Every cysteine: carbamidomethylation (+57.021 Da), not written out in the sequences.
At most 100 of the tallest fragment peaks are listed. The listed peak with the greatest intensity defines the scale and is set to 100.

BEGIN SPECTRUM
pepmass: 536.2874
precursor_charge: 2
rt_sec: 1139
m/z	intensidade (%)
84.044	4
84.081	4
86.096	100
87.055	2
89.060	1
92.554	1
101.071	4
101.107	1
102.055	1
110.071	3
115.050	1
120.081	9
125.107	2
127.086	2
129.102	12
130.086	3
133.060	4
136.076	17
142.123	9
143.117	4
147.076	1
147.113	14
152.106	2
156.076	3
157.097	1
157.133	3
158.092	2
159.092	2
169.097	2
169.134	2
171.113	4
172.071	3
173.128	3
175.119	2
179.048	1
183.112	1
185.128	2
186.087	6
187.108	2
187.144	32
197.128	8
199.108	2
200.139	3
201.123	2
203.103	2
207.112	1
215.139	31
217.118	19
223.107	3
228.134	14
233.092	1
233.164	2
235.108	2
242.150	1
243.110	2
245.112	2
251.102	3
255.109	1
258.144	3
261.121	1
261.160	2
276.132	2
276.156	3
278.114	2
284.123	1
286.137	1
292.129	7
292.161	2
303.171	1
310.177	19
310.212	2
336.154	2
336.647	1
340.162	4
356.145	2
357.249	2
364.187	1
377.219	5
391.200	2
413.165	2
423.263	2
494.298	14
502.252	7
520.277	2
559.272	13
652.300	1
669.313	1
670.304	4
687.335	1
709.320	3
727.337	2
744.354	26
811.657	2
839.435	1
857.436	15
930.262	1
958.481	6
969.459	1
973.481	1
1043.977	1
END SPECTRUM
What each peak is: 147.113: y1; 276.156: y2; 502.252: y4; 559.272: y5; 687.335: y6; 744.354: y7; 857.436: y8; 958.481: y9; 215.139: b2; 129.102: y1-H2O; 130.086: y1-NH3; 258.144: y2-H2O; 669.313: y6-H2O; 670.304: y6-NH3; 839.435: y8-H2O; 197.128: b2-H2O; 310.212: b3-H2O; 187.144: a2; 143.117: int(IG-CO); 158.092: int(GQ-CO); 171.113: int(IG); 186.087: int(GQ); 243.110: int(GQG); 284.123: int(GPE); 340.162: int(GQGP); 356.145: int(PEE); 413.165: int(GPEE); 84.044: Imm-E-H2O; 84.081: Imm-K-NH3; 86.096: Imm-L/I; 101.071: Imm-Q; 101.107: Imm-K; 102.055: Imm-E
Assignment: ITIGQGPEEK
Match probability: 99%
Alternatives: nothing close
Chemical formula: C46H78N12O17
Monoisotopic mass: 1070.5608 Da
Intensity explained: 59%
Neutral mass: 1070.560 Da
Order taken from the database: P7-E8

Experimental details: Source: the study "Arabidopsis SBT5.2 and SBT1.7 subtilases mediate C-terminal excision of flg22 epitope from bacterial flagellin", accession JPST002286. The study sought Arabidopsis apoplastic proteases that cleave bacterial flagellin at the C-terminus of the flg22 epitope. Proteins secreted into submerged culture medium were separated by native two-dimensional electrophoresis, active gel pieces were found with a fluorescence-quenching substrate and identified by in-gel digestion proteomics. Flagellin digests made with medium from wild-type and subtilase mutant plants were compared, and the leaf apoplast proteome was compared with the submerged culture medium proteome. Recorded for this sample: organism: Arabidopsis thaliana; strain: Columbia; material: leaf apoplastic fluid; genotype: wild type; extract: Lys-C/trypsin digest. Protein cleavage by trypsin. How were the spectra acquired? On Q Exactive, using HCD.